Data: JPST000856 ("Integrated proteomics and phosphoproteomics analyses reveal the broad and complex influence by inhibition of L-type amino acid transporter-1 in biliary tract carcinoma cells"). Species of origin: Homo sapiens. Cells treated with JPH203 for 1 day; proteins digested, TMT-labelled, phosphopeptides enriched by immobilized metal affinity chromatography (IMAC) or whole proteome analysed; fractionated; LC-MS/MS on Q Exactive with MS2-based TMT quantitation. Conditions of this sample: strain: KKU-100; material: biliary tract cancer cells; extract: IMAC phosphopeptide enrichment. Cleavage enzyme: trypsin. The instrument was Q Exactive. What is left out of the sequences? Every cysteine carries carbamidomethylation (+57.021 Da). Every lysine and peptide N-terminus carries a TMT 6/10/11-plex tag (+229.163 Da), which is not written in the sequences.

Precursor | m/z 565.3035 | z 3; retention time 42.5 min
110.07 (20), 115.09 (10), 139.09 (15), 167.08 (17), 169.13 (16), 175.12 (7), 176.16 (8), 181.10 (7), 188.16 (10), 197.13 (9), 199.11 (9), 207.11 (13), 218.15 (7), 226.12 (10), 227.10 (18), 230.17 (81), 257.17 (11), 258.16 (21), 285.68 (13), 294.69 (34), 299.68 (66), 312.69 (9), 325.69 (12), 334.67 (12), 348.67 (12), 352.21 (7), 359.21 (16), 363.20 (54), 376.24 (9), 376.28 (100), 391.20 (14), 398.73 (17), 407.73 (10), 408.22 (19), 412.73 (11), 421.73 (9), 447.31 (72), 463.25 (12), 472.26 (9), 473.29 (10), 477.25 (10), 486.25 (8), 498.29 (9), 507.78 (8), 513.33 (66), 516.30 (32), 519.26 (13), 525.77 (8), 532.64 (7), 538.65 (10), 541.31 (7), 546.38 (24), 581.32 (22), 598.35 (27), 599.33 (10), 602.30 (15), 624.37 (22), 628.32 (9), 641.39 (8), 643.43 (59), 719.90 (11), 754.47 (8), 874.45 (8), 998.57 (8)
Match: ERT[+79.9663]PEEPVAK - 99%
Mods: phosphorylation on T3
Mass error: +2.0 ppm
Intensity explained: 45%
Cleavages seen: 7 of 9
Taxon: Homo sapiens
Precursor neutral mass: 1692.889 Da
Stretches of unproven order: P4-E6
Assignments: 376.28 is y1+; 447.31 is y2+; 546.38 is y3+; 643.43 is y4+; 998.57 is y7+; 359.21 is b1+; 258.16 is b2++; 348.67 is b3++; 754.47 is y5-H2O+; 541.31 is y8-H3PO4++; 498.29 is b2-NH3+; 598.35 is b3-H3PO4+; 299.68 is b3-H3PO4++; 412.73 is b5-H3PO4++; 477.25 is b6-H3PO4++; 525.77 is b7-H3PO4++; 532.64 is p-H3PO4+++; 230.17 is intact tag